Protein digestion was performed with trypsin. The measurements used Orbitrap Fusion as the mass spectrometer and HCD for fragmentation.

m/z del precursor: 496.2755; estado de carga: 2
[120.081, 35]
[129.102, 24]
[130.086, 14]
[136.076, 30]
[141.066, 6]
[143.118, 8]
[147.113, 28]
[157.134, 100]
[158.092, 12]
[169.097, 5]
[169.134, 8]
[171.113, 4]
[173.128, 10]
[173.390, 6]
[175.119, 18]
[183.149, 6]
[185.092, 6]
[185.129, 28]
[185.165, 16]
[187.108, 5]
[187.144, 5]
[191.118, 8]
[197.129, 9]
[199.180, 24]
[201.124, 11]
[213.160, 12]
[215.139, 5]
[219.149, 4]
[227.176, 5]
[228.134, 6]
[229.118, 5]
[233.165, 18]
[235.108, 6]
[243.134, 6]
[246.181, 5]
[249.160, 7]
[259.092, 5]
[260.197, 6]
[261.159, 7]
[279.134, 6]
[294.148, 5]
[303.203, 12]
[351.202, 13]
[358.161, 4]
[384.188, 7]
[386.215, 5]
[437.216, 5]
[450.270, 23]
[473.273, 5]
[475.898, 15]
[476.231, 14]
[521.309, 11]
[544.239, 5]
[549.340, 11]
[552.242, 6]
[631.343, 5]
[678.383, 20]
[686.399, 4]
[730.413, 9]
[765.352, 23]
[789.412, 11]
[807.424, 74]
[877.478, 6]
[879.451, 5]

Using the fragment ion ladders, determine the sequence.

The precursor at m/z 496.2755 with charge 2+ has a neutral mass of 990.536 Da.

y ladder, read from the C-terminal end, beginning with water plus a proton (19.018):
y1 147.113: +128.095 = K
y2 246.181: +99.068 = V
y3 303.203: +57.022 = G
y4 450.270: +147.067 = F
y5 549.340: +99.070 = V
y6 678.383: +129.043 = E
y7 807.424: +129.041 = E
MH+ minus the last y ion: 184.12 = possibly A + L/I (order not shown)

That gives [184.12]EEVFGVK; these steps do not settle the rest.

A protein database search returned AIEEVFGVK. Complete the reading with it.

184.12 Da is AI, whose residues add up to 184.121.
Whole peptide: calculated 990.539 Da, measured 990.536.

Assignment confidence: confident
Annotation:
mz,ion
157.134,a2
807.424,y7
120.081,imm(F)
147.113,y1
185.129,b2
129.102,y1-18
450.270,y4
678.383,y6
130.086,y1-17
303.203,y3
201.124,int. EV-28
549.340,y5
789.412,y7-18
243.134,int. IE
215.139,int. IE-28
259.092,int. EE
246.181,y2
229.118,int. EV
358.161,int. EEV